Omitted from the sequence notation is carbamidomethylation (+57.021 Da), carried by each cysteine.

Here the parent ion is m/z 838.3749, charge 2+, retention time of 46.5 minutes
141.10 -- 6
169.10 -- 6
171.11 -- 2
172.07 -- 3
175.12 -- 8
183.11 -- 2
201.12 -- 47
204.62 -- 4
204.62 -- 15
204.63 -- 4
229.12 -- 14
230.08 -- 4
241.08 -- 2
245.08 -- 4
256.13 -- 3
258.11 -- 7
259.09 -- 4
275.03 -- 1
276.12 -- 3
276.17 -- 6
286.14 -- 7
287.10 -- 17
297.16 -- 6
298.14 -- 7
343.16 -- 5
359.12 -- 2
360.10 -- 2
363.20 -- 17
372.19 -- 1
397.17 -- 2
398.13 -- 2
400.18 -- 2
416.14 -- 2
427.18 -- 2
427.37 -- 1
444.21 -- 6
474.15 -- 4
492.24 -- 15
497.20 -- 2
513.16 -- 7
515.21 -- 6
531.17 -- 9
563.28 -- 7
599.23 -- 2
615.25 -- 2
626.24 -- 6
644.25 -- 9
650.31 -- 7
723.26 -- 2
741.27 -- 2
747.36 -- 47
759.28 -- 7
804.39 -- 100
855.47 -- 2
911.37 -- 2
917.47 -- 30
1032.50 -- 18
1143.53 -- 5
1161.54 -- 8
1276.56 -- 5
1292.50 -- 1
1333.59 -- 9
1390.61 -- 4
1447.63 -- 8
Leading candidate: DLGGGDEDLGPSAESTR - very high, 99%
Modified residues: none
Molecular formula: C66H106N20O31
Precursor mass error: +1.2 ppm
Matched intensity: 80%
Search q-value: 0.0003
Peak assignments: 171.11 is LG internal, 172.07 is GGG internal, 175.12 is y1, 201.12 is a2, 229.12 is b2, 230.08 is GGD internal, 245.08 is DE internal, 256.13 is PSA internal, 276.17 is y2, 286.14 is b3, 287.10 is GGGD internal, 343.16 is b4, 359.12 is GGDE internal, 360.10 is DED internal, 363.20 is y3, 372.19 is a5, 400.18 is b5, 492.24 is y4, 497.20 is b6-H2O, 515.21 is b6, 563.28 is y5, 626.24 is b7-H2O, 644.25 is b7, 650.31 is y6, 741.27 is b8-H2O, 747.36 is y7, 759.28 is b8, 804.39 is y8, 911.37 is b10-H2O, 917.47 is y9, 1032.50 is y10, 1143.53 is y11-H2O, 1161.54 is y11, 1276.56 is y12, 1333.59 is y13, 1390.61 is y14, 1447.63 is y15

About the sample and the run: Cleaved with trypsin. Acquisition instrument: Q Exactive.